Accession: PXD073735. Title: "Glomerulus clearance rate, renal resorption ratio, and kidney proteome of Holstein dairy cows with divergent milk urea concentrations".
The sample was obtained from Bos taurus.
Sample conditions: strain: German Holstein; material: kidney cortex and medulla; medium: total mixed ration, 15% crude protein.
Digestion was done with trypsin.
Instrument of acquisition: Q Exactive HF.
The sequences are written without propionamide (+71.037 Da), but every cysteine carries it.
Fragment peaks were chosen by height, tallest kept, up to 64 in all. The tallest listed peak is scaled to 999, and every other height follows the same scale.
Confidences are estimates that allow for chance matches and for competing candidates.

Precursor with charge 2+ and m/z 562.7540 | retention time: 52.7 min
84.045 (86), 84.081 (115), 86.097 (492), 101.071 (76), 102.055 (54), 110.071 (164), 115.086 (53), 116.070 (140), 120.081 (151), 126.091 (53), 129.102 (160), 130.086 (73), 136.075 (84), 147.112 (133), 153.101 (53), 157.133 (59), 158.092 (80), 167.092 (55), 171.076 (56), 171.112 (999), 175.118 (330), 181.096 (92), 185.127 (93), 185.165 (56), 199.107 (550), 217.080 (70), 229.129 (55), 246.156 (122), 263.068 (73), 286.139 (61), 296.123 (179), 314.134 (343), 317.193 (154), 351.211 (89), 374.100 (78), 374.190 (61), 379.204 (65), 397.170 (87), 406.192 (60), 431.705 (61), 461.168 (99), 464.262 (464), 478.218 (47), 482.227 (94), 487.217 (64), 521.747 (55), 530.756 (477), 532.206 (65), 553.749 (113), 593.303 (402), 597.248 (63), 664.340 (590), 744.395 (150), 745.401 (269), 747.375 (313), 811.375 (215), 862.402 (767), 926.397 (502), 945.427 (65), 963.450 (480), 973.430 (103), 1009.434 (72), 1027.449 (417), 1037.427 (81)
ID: PTDM[Oxidation]AEFAAR
Estimated confidence: high
Also possible: none in contention
Mods: oxidation on M4 | Error: -3.0 ppm | Matched intensity: 73% | Bonds covered: 9 of 9 | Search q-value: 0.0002 | Protein match: 3-ketoacyl-CoA thiolase, mitochondrial (ACAA2, Q3T0R7) | Location: 29-38 | Taxon: Bos taurus | Precursor neutral mass: 1123.493 Da | Specificity: one end was not made by the enzyme | Residues the ladder does not order: none
Labelled peaks: y1 (175.118) | y2 (246.156) | y3 (317.193) | y4 (464.262) | y5 (593.303) | y6 (664.340) | y7 (811.375) | y7^2 (406.192) | y8 (926.397) | y9 (1027.449) | b2 (199.107) | b3 (314.134) | b4 (461.168) | b5 (532.206) | y1-NH3 (158.092) | y2-NH3 (229.129) | y7-CH4SO (747.375) | y7-CH4SO^2 (374.190) | y8-CH4SO (862.402) | y9-CH4SO (963.450) | y9-H2O (1009.434) | b2-H2O (181.096) | b3-H2O (296.123) | b4-CH4SO (397.170) | b6-CH4SO (597.248) | a2 (171.112) | a3 (286.139) | precursor-CH4SO^2 (530.756) | precursor-H2O^2 (553.749) | internal TD (217.080) | internal DM[Oxidation] (263.068) | imm. E-H2O (84.045) | imm. E (102.055) | imm. F (120.081)